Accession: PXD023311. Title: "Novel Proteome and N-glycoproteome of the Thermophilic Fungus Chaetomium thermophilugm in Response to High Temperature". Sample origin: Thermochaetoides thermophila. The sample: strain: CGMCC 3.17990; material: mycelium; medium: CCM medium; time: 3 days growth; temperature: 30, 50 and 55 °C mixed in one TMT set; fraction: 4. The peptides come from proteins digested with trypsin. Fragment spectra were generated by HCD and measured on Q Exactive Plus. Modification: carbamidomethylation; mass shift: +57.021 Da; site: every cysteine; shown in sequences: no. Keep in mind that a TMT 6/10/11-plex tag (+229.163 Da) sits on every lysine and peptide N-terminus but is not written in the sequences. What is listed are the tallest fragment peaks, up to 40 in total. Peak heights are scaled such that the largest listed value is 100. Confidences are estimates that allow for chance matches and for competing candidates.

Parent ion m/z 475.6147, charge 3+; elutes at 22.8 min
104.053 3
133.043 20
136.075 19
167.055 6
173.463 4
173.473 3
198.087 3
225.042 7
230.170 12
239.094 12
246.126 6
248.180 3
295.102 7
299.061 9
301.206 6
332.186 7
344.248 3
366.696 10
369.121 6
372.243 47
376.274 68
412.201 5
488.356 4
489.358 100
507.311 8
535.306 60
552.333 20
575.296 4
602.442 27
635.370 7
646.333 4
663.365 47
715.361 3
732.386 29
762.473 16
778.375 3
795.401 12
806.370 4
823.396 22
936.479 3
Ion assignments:
* 376.274 = y1
* 489.358 = y2
* 602.442 = y3
* 762.473 = y4
* 301.206 = b1
* 372.243 = b2
* 535.306 = b3
* 663.365 = b4
* 823.396 = b5
* 936.479 = b6
* 646.333 = b4-NH3
* 806.370 = b5-NH3
* 344.248 = a2
* 507.311 = a3
* 635.370 = a4
* 795.401 = a5
* 133.043 = immonium C(cam)
* 136.075 = immonium Y
* 230.170 = whole tag
Interpretation: AAYQCLLK
Posterior probability: 99%
Modifications: only the fixed ones; Chemical formula: C59[13C]8H111N13[15N]2O16S; Monoisotopic mass: 1423.8263 Da; Error: -2.8 ppm; Explained intensity: 76%; Bonds covered: 7 of 7; Protein: Small ribosomal subunit protein uS5m (CTHT_0005690, G0RY75); Position in protein: 455-462